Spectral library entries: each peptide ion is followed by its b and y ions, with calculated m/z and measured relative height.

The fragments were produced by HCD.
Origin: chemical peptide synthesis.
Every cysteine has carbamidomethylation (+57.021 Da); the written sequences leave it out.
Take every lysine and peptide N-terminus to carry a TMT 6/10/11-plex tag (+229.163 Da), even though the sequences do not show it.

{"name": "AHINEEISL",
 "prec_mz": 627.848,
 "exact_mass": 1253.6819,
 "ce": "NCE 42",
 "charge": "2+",
 "mz": [110.071, 132.102, 219.134, 301.207, 333.200, 397.722, 438.266, 462.243, 551.350, 665.393, 794.436, 923.478],
 "height": [40, 80, 150, 200, 810, 550, 1000, 140, 210, 90, 80, 70],
 "annotation": ["imm H", "y1", "y2", "b1", "b4^2", "b5^2", "b2", "b6^2", "b3", "b4", "b5", "b6"]}

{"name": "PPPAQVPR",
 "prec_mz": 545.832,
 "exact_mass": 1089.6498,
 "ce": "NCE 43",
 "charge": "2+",
 "mz": [175.119, 272.172, 327.223, 334.198, 371.240, 382.724, 424.276, 499.299, 570.336, 592.366, 667.389, 720.424, 764.441, 819.493],
 "height": [530, 430, 160, 20, 80, 70, 40, 60, 30, 440, 280, 810, 1000, 220],
 "annotation": ["y1", "y2", "b1", "y6^2", "y3", "y7^2", "b2", "y4", "y5", "b4", "y6", "b5", "y7", "b6"]}

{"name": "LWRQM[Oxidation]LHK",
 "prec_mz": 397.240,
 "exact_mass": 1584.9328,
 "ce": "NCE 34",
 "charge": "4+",
 "mz": [257.171, 313.713, 343.221, 343.254, 376.276, 404.229, 407.250, 451.260, 480.768, 513.335, 529.334, 537.310, 622.350],
 "height": [280, 20, 110, 90, 1000, 10, 290, 10, 180, 220, 40, 70, 10],
 "annotation": ["y2^2", "y3^2", "b3^2", "b1", "y1", "b7^3", "b4^2", "y5^2", "b5^2", "y2", "b2", "b6^2", "y7^2"]}

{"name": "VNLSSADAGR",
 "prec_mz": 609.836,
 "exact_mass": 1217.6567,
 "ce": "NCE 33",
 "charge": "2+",
 "mz": [175.119, 232.140, 303.178, 329.239, 418.204, 443.282, 489.242, 556.366, 576.274, 643.398, 663.306, 730.430, 776.390, 801.467, 890.433, 916.494, 987.531, 1044.552],
 "height": [120, 20, 1000, 170, 10, 80, 10, 70, 30, 50, 60, 30, 30, 20, 110, 370, 30, 30],
 "annotation": ["y1", "y2", "y3", "b1", "y4", "b2", "y5", "b3", "y6", "b4", "y7", "b5", "y8", "b6", "y9", "b7", "b8", "b9"]}